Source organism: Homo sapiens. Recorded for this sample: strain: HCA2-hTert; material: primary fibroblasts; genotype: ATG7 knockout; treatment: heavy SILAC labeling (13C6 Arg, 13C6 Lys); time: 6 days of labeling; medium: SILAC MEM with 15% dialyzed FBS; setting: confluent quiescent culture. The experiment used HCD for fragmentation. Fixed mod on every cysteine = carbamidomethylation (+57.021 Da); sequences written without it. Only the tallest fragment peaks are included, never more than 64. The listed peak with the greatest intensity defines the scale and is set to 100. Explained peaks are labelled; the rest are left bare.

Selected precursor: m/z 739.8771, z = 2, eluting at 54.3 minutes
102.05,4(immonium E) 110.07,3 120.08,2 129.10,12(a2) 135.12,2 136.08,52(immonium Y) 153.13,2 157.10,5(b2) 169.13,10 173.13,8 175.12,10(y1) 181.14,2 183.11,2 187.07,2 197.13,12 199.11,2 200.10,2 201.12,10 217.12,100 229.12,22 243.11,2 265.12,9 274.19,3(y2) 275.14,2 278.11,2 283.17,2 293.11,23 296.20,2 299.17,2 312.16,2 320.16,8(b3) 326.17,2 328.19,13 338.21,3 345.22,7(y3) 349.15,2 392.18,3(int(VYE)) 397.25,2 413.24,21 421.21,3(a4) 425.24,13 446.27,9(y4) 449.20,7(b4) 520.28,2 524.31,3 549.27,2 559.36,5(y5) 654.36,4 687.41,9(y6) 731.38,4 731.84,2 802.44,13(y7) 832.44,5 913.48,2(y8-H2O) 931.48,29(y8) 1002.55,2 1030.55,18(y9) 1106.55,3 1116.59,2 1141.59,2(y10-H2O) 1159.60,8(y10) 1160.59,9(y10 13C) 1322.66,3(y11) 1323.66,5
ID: GVYEVEDQITAVR
Confidence: almost certain, 99%
Precursor error: -1.1 ppm
Intensity explained: 41%
Backbone bonds with an ion: 11 of 12
Precursor neutral mass: 1477.740 Da
Stretches of unproven order: G1-V2